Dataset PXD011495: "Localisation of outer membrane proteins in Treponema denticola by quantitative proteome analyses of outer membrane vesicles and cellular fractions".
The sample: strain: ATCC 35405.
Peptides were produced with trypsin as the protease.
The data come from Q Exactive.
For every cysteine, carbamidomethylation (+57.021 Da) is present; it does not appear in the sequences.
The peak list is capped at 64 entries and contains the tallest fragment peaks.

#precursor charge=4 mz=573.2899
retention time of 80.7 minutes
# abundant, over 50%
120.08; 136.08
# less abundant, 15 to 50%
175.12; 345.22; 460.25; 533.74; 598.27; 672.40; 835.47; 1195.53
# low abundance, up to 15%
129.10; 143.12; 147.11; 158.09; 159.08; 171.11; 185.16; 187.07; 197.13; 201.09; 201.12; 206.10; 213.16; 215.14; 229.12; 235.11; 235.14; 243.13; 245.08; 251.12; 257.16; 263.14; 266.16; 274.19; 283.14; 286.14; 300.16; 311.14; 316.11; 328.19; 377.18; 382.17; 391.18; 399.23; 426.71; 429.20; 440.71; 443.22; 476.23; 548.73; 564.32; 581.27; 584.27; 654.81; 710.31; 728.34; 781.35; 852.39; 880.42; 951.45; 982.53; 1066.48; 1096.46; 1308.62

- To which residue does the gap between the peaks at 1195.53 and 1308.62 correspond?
  The difference is 113.09, which corresponds to leucine or isoleucine (L/I), residue mass 113.08.

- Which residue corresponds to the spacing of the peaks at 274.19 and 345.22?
  Here the gap is 71.03, a match for alanine (A) with its residue mass of 71.04.

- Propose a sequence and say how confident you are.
  HKDEAEAVADEIFYVLDAVR
Match probability: 99%
Lower-ranked matches: none found

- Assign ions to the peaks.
  175.12 y1 | 274.19 y2 | 345.22 y3 | 460.25 y4 | 672.40 y6 | 835.47 y7 | 982.53 y8 | 266.16 b2 | 581.27 b5 | 710.31 b6 | 781.35 b7 | 391.18 b7++ | 880.42 b8 | 440.71 b8++ | 951.45 b9 | 476.23 b9++ | 1066.48 b10 | 533.74 b10++ | 1195.53 b11 | 598.27 b11++ | 1308.62 b12 | 654.81 b12++ | 728.34 b13++ | 158.09 y1-NH3 | 257.16 y2-NH3 | 443.22 y4-NH3 | 328.19 y6-NH3++ | 382.17 b7-H2O++ | 143.12 internal AV-CO | 159.08 internal AD-CO | 171.11 internal AV | 185.16 internal VL-CO | 187.07 internal AD | 201.09 internal EA | 201.12 internal LD-CO | 213.16 internal VL | 215.14 internal EI-CO | 229.12 internal LD | 235.14 internal YV-CO | 243.13 internal EI | 245.08 internal DE | 263.14 internal YV | 283.14 internal FY-CO | 286.14 internal VAD | 300.16 internal EAV | 311.14 internal FY | 316.11 internal DEA | 399.23 internal VLDA | 429.20 internal ADEI | 120.08 Imm-F | 136.08 Imm-Y

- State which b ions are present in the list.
  b2, b5, b6, b7, b8, b9, b10, b11, b12 and b13.

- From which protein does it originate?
  Tetratricopeptide repeat protein (TDE_1372, Q73MY4), residues 175 to 194.